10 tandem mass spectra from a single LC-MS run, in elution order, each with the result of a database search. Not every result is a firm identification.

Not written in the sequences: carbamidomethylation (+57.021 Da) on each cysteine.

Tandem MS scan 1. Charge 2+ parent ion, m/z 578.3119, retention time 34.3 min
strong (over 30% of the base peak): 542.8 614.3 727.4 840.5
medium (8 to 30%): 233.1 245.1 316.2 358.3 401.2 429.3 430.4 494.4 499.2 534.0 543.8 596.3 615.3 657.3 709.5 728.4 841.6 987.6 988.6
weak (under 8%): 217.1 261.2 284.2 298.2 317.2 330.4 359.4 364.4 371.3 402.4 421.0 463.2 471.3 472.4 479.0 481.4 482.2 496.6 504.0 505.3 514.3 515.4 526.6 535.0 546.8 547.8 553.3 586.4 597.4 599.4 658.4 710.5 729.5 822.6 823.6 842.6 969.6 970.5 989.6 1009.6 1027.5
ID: APFILDQSHK - near certain
Molecular formula: C53H82N14O15; Calculated mass: 1154.6084 Da; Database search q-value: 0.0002; Order taken from the database: none
Peaks accounted for: y2+ at 284.2 | b3-H2O+ at 298.2 | b3+ at 316.2 | y3+ at 371.3 | a4+ at 401.2 | b4+ at 429.3 | y4-H2O+ at 481.4 | y4-NH3+ at 482.2 | y8++ at 494.4 | y4+ at 499.2 | a5+ at 514.3 | y9-H2O++ at 534.0 | y9++ at 542.8 | y5-H2O+ at 596.3 | y5+ at 614.3 | y5+ iso1 at 615.3 | b6+ at 657.3 | b6+ iso1 at 658.4 | y6-H2O+ at 709.5 | y6-H2O+ iso1 at 710.5 | y6+ at 727.4 | y6+ iso1 at 728.4 | y7+ at 840.5 | y7+ iso1 at 841.6 | y8-H2O+ at 969.6 | y8+ at 987.6 | y8+ iso1 at 988.6 | b9+ at 1009.6

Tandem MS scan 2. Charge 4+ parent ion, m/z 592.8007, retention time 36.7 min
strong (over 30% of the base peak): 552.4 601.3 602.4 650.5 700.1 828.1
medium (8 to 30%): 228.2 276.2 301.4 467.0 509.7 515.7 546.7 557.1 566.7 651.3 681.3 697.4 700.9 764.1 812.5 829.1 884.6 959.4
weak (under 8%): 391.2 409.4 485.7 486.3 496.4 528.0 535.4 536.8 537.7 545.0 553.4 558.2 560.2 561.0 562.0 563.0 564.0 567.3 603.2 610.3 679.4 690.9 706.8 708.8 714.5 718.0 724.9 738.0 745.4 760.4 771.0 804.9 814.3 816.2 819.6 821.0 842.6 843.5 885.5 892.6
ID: SREPSRPSASDEVQQIPLDTR - near certain
Molecular formula: C97H162N32O37; Calculated mass: 2367.1779 Da; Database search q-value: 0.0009; Protein match: Radial spoke head 6 homolog A (RSPH6A, A0A287AGL6); Order taken from the database: S1-S5, R6-E12, P17-L18, T20-R21
Peaks accounted for: y2+ at 276.2 | y5++ at 301.4 | y3+ at 391.2 | b13+++ at 467.0 | b14+++ at 509.7 | b15+++ at 552.4 | b5+ at 557.1 | b5+ iso1 at 558.2 | y5+ at 601.3 | y5+ iso1 at 602.4 | b12++ at 650.5 | y6-NH3+ at 697.4 | b13++ at 700.1 | y6+ at 714.5 | b14++ at 764.1 | b15++ at 828.1 | y7+ at 842.6 | y7+ iso1 at 843.5 | b16++ at 884.6

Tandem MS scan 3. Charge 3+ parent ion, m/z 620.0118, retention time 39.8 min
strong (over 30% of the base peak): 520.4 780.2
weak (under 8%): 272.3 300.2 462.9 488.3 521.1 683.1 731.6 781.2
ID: LWPPPSQKPPAVPAASSK - toss-up
Peaks accounted for: b2+ at 300.2 | y16+++ at 520.4 | y14++ at 683.1 | y15++ at 731.6 | y16++ at 780.2

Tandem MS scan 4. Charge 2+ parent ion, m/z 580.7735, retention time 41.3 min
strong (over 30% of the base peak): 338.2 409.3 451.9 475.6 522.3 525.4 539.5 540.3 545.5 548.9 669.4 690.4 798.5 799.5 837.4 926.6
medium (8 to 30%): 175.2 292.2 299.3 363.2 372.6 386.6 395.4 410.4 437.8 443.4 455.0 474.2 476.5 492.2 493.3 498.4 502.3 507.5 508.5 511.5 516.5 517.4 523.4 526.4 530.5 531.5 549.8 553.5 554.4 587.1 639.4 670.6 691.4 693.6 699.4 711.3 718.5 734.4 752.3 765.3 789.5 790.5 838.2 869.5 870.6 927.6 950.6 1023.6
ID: M[Oxidation]SQEFLAYR - near certain
Molecular formula: C51H77N13O16S; Calculated mass: 1159.5332 Da; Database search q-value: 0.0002; Order taken from the database: none
Peaks accounted for: y1+ at 175.2 | y2+ at 338.2 | b3+ at 363.2 | y3+ at 409.3 | y3+ iso1 at 410.4 | b4-H2O+ at 474.2 | b4+ at 492.2 | y8++ at 507.5 | y4+ at 522.3 | y4+ iso1 at 523.4 | b5+ at 639.4 | y5+ at 669.4 | b6-H2O+ at 734.4 | b6+ at 752.3 | y6+ at 798.5 | y6+ iso1 at 799.5 | y7+ at 926.6 | y7+ iso1 at 927.6

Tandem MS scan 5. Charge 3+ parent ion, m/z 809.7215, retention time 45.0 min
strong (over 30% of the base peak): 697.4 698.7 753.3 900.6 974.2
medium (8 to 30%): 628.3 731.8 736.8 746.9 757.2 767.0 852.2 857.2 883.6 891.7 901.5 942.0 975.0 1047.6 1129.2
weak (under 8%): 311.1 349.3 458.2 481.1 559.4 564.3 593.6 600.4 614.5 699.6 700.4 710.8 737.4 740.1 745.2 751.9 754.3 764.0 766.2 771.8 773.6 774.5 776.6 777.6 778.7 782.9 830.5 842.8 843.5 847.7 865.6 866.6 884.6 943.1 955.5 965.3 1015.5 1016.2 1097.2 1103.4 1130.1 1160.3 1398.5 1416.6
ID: AVYM[Oxidation]M[Oxidation]PTEGDDSSKSVPLALQR - near certain
Molecular formula: C102H167N27O37S2; Calculated mass: 2426.1458 Da; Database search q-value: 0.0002; Protein match: Ubiquitin carboxyl-terminal hydrolase 7 (USP7, F1RKZ6); Order taken from the database: A1-V2, T7-E8, G9-D11, S15-V16, L18-R22
Peaks accounted for: y6++ at 349.3 | b4+ at 481.1 | y11++ at 593.6 | y5+ at 600.4 | b5+ at 628.3 | y6+ at 697.4 | y19+++ at 698.7 | y14++ at 736.8 | y20+++ at 753.3 | y16++ at 852.2 | b16-H2O++ or b16-NH3++ at 857.2 | y8+ at 883.6 | y8+ iso1 at 884.6 | y17-H2O++ at 891.7 | y17++ at 900.6 | b8+ at 955.5 | y18++ at 974.2 | y19++ at 1047.6 | y20++ at 1129.2 | b13+ at 1416.6

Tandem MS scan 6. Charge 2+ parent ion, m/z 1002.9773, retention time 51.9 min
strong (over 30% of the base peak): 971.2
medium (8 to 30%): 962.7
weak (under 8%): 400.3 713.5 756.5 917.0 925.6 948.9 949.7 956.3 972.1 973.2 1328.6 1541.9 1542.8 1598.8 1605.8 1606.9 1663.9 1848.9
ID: RAGDSPECTVTM[Oxidation]VLEAPR - toss-up
Peaks accounted for: b4+ at 400.3 | b7+ at 713.5 | y14+ at 1605.8 | y14+ iso1 at 1606.9

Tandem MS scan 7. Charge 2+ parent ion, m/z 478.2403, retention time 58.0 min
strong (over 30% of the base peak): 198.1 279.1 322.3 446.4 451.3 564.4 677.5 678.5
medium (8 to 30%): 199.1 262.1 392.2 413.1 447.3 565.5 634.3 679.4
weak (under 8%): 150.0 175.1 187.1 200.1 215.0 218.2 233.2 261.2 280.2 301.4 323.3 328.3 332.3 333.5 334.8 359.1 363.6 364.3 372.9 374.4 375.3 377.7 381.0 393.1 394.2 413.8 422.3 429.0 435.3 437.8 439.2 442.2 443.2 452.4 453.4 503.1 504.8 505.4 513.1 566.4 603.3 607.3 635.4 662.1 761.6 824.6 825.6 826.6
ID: MM[Oxidation]LLEFR - very likely
Molecular formula: C42H70N10O11S2; Calculated mass: 954.4667 Da; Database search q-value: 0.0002; Order taken from the database: none
Peaks accounted for: y1+ at 175.1 | b2-H2O+ at 261.2 | b2-NH3+ at 262.1 | b2+ at 279.1 | y2+ at 322.3 | b3-H2O+ at 374.4 | b3+ at 392.2 | b3+ iso1 at 393.1 | y6++ at 413.1 | y3+ at 451.3 | y3+ iso1 at 452.4 | b4+ at 505.4 | y4+ at 564.4 | y4+ iso1 at 565.5 | b5+ at 634.3 | b5+ iso1 at 635.4 | y5+ at 677.5 | y5+ iso1 at 678.5 | y6+ at 824.6

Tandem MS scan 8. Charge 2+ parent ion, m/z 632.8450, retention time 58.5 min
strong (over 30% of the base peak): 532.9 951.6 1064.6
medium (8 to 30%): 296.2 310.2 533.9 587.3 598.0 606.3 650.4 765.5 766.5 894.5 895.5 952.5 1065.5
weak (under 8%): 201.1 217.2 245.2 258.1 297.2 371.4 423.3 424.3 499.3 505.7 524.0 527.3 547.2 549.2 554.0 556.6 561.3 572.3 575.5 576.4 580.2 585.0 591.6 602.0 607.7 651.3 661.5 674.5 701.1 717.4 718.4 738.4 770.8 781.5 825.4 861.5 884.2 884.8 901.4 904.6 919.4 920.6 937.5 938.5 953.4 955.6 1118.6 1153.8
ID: LSLGEDNLLYK - near certain
Molecular formula: C57H93N13O19; Calculated mass: 1263.6711 Da; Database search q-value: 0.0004; Order taken from the database: N7-L8
Peaks accounted for: b2+ at 201.1 | b3-H2O+ at 296.2 | y2+ at 310.2 | b4+ at 371.4 | y3+ at 423.3 | y9++ at 532.9 | y10++ at 576.4 | a6+ at 587.3 | y5+ at 650.4 | y5+ iso1 at 651.3 | y6+ at 765.5 | y6+ iso1 at 766.5 | b8-NH3+ at 825.4 | y7+ at 894.5 | y7+ iso1 at 895.5 | b9-H2O+ at 937.5 | y8+ at 951.6 | y8+ iso1 at 952.5 | b9+ at 955.6 | y9+ at 1064.6 | y9+ iso1 at 1065.5 | b10+ at 1118.6

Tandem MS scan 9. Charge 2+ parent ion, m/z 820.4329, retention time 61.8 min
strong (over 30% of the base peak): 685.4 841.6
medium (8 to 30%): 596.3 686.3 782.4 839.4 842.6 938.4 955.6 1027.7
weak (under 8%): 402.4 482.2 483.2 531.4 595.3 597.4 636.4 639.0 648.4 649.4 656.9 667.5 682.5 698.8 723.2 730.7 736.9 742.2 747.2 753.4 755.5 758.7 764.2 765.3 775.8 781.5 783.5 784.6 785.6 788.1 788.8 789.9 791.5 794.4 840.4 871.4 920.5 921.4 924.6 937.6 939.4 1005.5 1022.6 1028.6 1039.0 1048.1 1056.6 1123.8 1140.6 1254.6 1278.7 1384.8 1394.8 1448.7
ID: QQENLWGVPSVVQR - near certain
Molecular formula: C72H114N22O22; Calculated mass: 1638.8478 Da; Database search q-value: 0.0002; Order taken from the database: Q1-N4, P9-V11, V12-R14
Peaks accounted for: y3+ at 402.4 | b4-H2O+ at 482.2 | b4-NH3+ at 483.2 | b5-H2O+ at 595.3 | b5-NH3+ at 596.3 | b5-NH3+ iso1 at 597.4 | y6-H2O+ at 667.5 | y6+ at 685.4 | y6+ iso1 at 686.3 | b6-H2O+ at 781.5 | b6-NH3+ at 782.4 | b6-NH3+ iso1 at 783.5 | y7+ at 784.6 | y7+ iso1 at 785.6 | b7-NH3+ at 839.4 | b7-NH3+ iso1 at 840.4 | y8+ at 841.6 | y8+ iso1 at 842.6 | b8-H2O+ at 937.6 | b8-NH3+ at 938.4 | b8-NH3+ iso1 at 939.4 | b8+ at 955.6 | y9+ at 1027.7 | y9+ iso1 at 1028.6 | y10-NH3+ at 1123.8 | y10+ at 1140.6 | b13-NH3+ at 1448.7

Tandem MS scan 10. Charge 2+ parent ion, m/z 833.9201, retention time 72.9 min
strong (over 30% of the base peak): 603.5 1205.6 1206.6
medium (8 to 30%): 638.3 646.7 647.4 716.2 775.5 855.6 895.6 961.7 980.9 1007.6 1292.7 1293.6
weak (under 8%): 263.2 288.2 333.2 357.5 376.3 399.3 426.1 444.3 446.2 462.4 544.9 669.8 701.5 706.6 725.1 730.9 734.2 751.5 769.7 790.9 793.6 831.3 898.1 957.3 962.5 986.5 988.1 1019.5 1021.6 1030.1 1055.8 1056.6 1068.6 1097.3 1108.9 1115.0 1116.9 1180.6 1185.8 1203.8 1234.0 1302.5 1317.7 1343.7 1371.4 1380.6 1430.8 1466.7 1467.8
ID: SLSSSPFWEEALVSK - near certain
Molecular formula: C76H115N17O25; Calculated mass: 1665.8250 Da; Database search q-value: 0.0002; Order taken from the database: S1-L2, P6-F7, E10-A11, V13-K15
Peaks accounted for: b3+ at 288.2 | y3+ at 333.2 | b5-H2O+ at 444.3 | y4+ at 446.2 | b5+ at 462.4 | y10++ at 603.5 | y11++ or y6+ at 646.7 | b7+ at 706.6 | y7+ at 775.5 | y8+ at 961.7 | y8+ iso1 at 962.5 | b9+ at 1021.6 | y10+ at 1205.6 | y10+ iso1 at 1206.6 | y11+ at 1292.7 | y13+ at 1466.7 | y13+ iso1 at 1467.8

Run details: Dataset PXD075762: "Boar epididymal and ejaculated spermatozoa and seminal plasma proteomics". The sample under study is from Sus scrofa domesticus. The study characterises the proteomes of boar epididymal spermatozoa, ejaculated spermatozoa and seminal plasma to identify seminal plasma proteins bound to ejaculated sperm. Pooled samples from several boars were separated by SDS-PAGE into 20 gel bands each, and each band was analysed by nanoLC-MS/MS, in technical triplicate for the sperm samples. Sample details: strain: Pietrain; material: ejaculated spermatozoa; health: mature fertile; fraction: gel band 3; extract: SDS extraction, SDS-PAGE in-gel tryptic digest. For digestion, trypsin was used. Note that the data were acquired on LTQ Orbitrap Velos with CID fragmentation. The fragment scans are low resolution (about ±0.5 m/z).